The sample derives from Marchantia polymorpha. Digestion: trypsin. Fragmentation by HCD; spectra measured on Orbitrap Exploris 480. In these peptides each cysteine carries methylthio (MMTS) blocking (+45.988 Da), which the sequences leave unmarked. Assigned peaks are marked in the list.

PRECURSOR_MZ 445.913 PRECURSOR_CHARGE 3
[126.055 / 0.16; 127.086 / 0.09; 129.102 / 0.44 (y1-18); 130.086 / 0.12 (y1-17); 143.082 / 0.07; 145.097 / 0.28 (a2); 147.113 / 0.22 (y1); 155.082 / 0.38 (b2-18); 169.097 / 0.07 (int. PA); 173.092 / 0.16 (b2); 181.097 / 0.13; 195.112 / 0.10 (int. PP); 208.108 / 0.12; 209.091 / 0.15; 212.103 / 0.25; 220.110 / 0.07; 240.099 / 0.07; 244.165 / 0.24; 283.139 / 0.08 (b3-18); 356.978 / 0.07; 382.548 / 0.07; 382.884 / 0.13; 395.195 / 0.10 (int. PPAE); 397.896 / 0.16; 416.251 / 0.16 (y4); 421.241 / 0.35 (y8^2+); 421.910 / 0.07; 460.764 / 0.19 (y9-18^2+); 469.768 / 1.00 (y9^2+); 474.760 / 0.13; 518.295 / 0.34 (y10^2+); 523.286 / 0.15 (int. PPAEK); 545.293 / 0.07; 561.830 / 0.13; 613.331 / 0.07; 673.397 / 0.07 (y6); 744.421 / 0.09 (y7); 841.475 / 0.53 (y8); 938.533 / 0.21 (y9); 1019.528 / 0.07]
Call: ATQPPPAEKPATK (high, 99%)
Formula: C59H98N16O19; Monoisotopic mass: 1334.7194 Da; Share of listed intensity explained: 69%; Cleavages seen: 8 of 12; Observed mass: 1334.717 Da; Stretches of unproven order: A1-T2, E8-K9, P10-T12